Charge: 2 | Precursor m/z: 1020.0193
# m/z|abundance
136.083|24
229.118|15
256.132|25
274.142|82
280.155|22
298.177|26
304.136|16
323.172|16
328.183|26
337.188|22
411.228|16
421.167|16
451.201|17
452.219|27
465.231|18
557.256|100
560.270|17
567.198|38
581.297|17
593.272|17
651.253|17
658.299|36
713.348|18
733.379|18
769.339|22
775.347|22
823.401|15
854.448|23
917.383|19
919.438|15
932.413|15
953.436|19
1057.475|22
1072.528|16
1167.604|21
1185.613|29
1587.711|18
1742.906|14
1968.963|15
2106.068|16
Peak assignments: y3 +PAS at 274.142, y6 +PGE at 557.256, y7 +T at 658.299, y12 at 1167.604, b2 +DI at 229.118, b3 +V at 328.183, b5 +MT at 560.270, b7 +QS at 775.347, b10 +PLS at 1072.528, b11 +L at 1185.613, y3-H2O at 256.132, SPL internal at 298.177
Proposed sequence: DIVMTQSPLSLPVTPGEPAS 90%
Mods: none
Error: -2.6 ppm
Intensity explained: 44%
Bonds covered: 10 of 19
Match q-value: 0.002
Precursor neutral mass: 2038.024 Da
Residues the ladder does not order: D1-I2, M4-T5, Q6-S7, L9-S10, P12-V13, P15-E17, P18-S20

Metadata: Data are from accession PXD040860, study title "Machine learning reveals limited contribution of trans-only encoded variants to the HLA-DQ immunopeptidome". Sample species: Homo sapiens. Sample details: run type: fraction series; strain: IHW09093; material: HLA-homozygous B lymphoblastoid cells; medium: RPMI with 15% fetal bovine serum and sodium pyruvate; extract: HLA-DQ-bound peptides (SPVL3 antibody affinity eluate); fraction: RP-HPLC fraction 24. Peptides analyzed as is, no protease digest. Mass spectrometer: TripleTOF 5600.